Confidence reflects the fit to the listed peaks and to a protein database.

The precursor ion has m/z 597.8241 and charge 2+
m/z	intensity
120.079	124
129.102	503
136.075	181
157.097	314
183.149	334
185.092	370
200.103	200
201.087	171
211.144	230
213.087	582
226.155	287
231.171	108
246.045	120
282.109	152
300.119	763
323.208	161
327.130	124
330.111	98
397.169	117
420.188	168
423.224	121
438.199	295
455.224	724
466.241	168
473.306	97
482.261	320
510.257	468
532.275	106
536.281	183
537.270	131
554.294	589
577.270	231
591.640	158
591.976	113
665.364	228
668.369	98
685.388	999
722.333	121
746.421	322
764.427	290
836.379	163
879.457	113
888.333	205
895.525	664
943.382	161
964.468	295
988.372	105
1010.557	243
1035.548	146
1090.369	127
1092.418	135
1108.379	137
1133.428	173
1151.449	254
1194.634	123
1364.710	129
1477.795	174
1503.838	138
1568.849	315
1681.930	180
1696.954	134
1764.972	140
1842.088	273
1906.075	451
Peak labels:
m/z 231.17: y2 +VL
m/z 473.31: y4 +NK
m/z 685.39: y6 +PD
m/z 895.53: y8 +PL
m/z 1010.56: y9 +D
m/z 185.09: b2 +SP
m/z 300.12: b3 +D
m/z 397.17: b4 +P
m/z 510.26: b5 +L
m/z 722.33: b7 +PD
m/z 836.38: b8 +N
m/z 964.47: b9 +K
m/z 532.28: b10^2 +V
m/z 282.11: b3-H2O
m/z 157.10: a2
m/z 482.26: a5
m/z 1194.63: parent
m/z 327.13: internal-PDN
m/z 423.22: internal-PDPL
m/z 455.22: internal-PDNK
m/z 537.27: internal-PLPDN
m/z 554.29: internal-PDNKV
m/z 665.36: internal-PLPDNK
Possible sequences:
* SPDPLPDNKVL (prob. 0.98)
Modified residues: none
Molecular formula: C53H87N13O18
Calculated monoisotopic mass: 1193.6292 Da
Mass error: +3.7 ppm
Matched intensity: 46%
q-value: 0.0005
Species: Homo sapiens
Neutral mass: 1193.634 Da
Residues whose order the peaks leave open: S1-P2, P6-D7

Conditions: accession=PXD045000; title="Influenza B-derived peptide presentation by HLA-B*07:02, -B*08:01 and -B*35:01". Sample: Homo sapiens. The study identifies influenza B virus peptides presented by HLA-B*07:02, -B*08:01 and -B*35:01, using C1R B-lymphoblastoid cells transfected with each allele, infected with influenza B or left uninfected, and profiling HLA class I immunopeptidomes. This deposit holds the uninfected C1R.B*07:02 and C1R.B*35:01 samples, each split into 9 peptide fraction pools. No protease digestion was performed before the peptides were measured. Instrument used: Q Exactive.